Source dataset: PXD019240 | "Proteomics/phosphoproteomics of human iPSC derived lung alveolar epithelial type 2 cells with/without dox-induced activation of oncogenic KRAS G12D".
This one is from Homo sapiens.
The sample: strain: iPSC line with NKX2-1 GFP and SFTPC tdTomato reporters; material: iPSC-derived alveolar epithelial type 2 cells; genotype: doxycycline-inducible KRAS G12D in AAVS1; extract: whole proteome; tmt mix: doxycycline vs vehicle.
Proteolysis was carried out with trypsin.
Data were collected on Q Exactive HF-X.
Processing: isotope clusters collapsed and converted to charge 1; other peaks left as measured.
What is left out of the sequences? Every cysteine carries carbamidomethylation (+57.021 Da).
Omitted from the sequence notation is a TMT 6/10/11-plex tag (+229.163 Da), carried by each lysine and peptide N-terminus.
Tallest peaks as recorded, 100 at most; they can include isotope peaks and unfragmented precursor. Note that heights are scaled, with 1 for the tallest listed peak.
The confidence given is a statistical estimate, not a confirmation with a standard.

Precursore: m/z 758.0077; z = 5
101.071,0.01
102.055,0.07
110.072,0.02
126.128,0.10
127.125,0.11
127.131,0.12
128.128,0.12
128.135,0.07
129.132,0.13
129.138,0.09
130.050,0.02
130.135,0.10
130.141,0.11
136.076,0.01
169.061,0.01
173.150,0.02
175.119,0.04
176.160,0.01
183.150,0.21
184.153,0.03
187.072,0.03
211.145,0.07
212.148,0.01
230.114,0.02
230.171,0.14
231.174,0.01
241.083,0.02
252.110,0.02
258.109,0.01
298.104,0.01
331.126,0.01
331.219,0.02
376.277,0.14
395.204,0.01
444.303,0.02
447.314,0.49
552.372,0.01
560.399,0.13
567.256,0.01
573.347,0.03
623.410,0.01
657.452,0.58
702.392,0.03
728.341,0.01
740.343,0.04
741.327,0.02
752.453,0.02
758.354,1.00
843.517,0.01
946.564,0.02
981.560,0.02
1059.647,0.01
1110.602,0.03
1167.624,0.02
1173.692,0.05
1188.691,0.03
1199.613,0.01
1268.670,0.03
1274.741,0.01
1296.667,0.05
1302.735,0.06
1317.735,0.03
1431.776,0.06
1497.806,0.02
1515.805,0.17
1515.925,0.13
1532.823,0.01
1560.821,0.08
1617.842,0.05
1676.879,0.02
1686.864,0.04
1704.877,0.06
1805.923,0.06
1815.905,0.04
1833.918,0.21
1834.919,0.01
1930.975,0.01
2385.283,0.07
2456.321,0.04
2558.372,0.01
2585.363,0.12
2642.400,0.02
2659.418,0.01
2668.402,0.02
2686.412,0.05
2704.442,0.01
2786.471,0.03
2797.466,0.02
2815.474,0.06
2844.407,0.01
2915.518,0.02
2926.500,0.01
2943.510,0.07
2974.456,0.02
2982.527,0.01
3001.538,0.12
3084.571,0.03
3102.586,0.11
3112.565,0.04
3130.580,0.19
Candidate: TLEENKEEEGSEPPKAETQEGEPIAK - high
Mods: only the fixed ones; Calculated monoisotopic mass: 3785.0030 Da; Share of listed intensity explained: 64%; Bond coverage: 21 of 25; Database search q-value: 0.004; Protein: Peptidyl-prolyl cis-trans isomerase E (PPIE, Q9UNP9); Position in protein: 109-134; Organism: Homo sapiens; Neutral mass: 3785.002 Da; Stretches of unproven order: N5-K6, P14-K15, Q19-E20, G21-E22
Annotated peaks: 657.452 is y4 | 447.314 is y2 | 183.150 is internal-PI-CO | 1833.918 is b12 | 230.171 is tag ion | 376.277 is y1 | 560.399 is y3 | 129.132 is reporter ion | 127.131 is reporter ion | 128.128 is reporter ion | 2585.363 is b17 | 127.125 is reporter ion | 130.141 is reporter ion | 130.135 is reporter ion | 126.128 is reporter ion | 129.138 is reporter ion | 1560.821 is b9 | 128.135 is reporter ion | 2385.283 is b15 | 2943.510 is b20 | 102.055 is imm(E) | 211.145 is internal-PI | 1431.776 is b8 | 1704.877 is b11 | 1805.923 is a12 | 1302.735 is b7 | 1173.692 is b6 | 2686.412 is b18 | 1617.842 is b10 | 2456.321 is b16 | 1686.864 is b11-H2O | 1815.905 is b12-H2O | 3112.565 is b22-NH3 | 184.153 is internal-PI-CO iso1 | 573.347 is b3 | 187.072 is internal-EG | 702.392 is b4 | 331.219 is b1 | 752.453 is internal-PPKAE | 2668.402 is b18-H2O | 1676.879 is a11 | 2915.518 is a20 | 444.303 is b2 | 230.114 is internal-TQ | 2797.466 is b19-NH3 | 552.372 is internal-PPK | 1532.823 is a9 | 101.071 is imm(Q) | 231.174 is tag ion iso1 | 2982.527 is b21-H2O | 623.410 is internal-PPKA | 258.109 is internal-QE | 1274.741 is a7 | 2926.500 is b20-NH3 | 1834.919 is b12 iso1 | 843.517 is y6 | 169.061 is internal-EG-H2O | 1930.975 is b13 | 212.148 is internal-PI iso1